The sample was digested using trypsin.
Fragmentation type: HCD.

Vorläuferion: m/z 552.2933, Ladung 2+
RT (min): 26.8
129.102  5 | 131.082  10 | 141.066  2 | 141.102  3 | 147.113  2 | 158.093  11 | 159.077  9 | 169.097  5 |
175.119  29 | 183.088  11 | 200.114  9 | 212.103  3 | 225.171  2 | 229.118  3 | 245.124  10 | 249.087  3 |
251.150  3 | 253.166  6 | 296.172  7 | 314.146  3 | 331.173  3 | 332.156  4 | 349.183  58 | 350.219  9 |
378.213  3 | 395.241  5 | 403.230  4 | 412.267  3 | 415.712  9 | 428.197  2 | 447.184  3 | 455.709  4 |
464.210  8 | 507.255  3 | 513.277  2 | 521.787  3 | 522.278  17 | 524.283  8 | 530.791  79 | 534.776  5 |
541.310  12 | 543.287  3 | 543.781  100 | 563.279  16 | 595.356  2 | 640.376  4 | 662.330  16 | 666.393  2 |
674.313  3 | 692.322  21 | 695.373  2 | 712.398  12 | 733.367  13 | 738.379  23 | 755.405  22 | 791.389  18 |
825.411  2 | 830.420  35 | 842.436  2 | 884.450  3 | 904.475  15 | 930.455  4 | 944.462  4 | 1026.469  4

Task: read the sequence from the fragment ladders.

The precursor ion (m/z 552.2933, charge 2+) has a neutral mass of 1102.572 Da.

y ions, from the C-terminus, starting at water plus a proton (19.018):
y1 175.119: +156.101 = R
y3 349.183: +174.064 = maybe S + S
y4 464.210: +115.027 = D
y5 563.279: +99.069 = V
y6 692.322: +129.043 = E
y7 791.389: +99.067 = V
y8 904.475: +113.086 = L/I
What is left from the last y ion to MH+: 199.10 = tentatively A + Q, order unknown

Series: b; read from: N-terminus; start: a proton (1.007):
b ion 200.114: +199.107 = tentatively A + Q, order unknown
b ion 412.267: +212.153 = tentatively L/I + V, order unknown
b ion 541.310: +129.043 = E
b ion 640.376: +99.066 = V
b ion 755.405: +115.029 = D
b ion 842.436: +87.031 = S
From: last b ion; to: whole peptide (MH+ - H2O); difference: 243.13 = tentatively D + K, or R + S, order unknown

From b 842.436, y 175.119 and the neutral mass: 87.03 = S

These steps get as far as <199.107>LVEVDSSR, leaving the gaps open. L = Leu or Ile.

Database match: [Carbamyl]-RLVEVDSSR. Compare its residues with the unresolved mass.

199.107 = [Carbamyl]-R (calculated 199.107)
The whole peptide comes to 1102.573 Da, against 1102.572 measured.

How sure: 99%
Identified fragments:
mz,ion
158.09,y1-NH3
175.12,y1
200.11,b1
229.12,int. VE
245.12,y2-NH3
296.17,b2-NH3
331.17,y3-H2O
332.16,y3-NH3
349.18,y3
395.24,b3-NH3
412.27,b3
447.18,y4-NH3
464.21,y4
524.28,b4-NH3
541.31,b4
543.29,parent-H2O(2+)
543.78,parent-NH3(2+)
563.28,y5
640.38,b5
674.31,y6-H2O
692.32,y6
738.38,b6-NH3
755.41,b6
791.39,y7
825.41,b7-NH3
842.44,b7
904.48,y8